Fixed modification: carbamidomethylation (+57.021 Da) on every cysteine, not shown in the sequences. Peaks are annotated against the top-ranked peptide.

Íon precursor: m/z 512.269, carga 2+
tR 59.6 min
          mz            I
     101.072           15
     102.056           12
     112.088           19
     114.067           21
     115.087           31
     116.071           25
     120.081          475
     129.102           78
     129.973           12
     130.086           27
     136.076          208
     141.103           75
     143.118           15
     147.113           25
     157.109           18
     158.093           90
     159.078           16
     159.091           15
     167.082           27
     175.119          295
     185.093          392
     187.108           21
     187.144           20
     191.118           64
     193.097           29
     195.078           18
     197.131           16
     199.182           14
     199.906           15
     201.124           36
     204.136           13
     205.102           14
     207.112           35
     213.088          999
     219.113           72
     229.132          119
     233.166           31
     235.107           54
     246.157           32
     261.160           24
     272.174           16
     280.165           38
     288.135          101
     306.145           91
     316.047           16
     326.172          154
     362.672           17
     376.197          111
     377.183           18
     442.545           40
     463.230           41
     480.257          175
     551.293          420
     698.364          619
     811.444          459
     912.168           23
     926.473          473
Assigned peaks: 175.119: y1 | 246.157: y2 | 480.257: y4 | 551.293: y5 | 698.364: y6 | 811.444: y7 | 926.473: y8 | 213.088: b2 | 326.172: b3 | 157.109: y1-18 | 158.093: y1-17 | 229.132: y2-17 | 376.197: y3-17 | 463.230: y4-17 | 195.078: b2-18 | 185.093: a2 | 159.078: internal-AS | 191.118: internal-FA-28 | 207.112: internal-SF-28 | 219.113: internal-FA | 233.166: internal-LF-28 | 235.107: internal-SF | 261.160: internal-LF | 288.135: internal-FAS-18 | 306.145: internal-FAS | 377.183: internal-ASFA | 112.088: Imm-R-17 | 120.081: Imm-F
Shortlist: {"PDLFASFAR": "99%"}
Calculated mass: 1022.5185 Da; Protein match: Cyclic nucleotide-binding domain-containing protein (HMPREF9195_00482, A0AA87NSR7); Protein positions: 2-10; Order not fixed by the main ion series: S6-F7

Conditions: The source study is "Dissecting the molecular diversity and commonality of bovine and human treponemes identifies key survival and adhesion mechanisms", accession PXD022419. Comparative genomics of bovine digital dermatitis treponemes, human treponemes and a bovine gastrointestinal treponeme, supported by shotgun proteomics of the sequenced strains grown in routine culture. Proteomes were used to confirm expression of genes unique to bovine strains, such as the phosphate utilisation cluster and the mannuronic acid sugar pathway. Experimental condition: organism: Treponema sp. T19; material: cell pellet. Digestion protease: trypsin. Instrument | Q Exactive.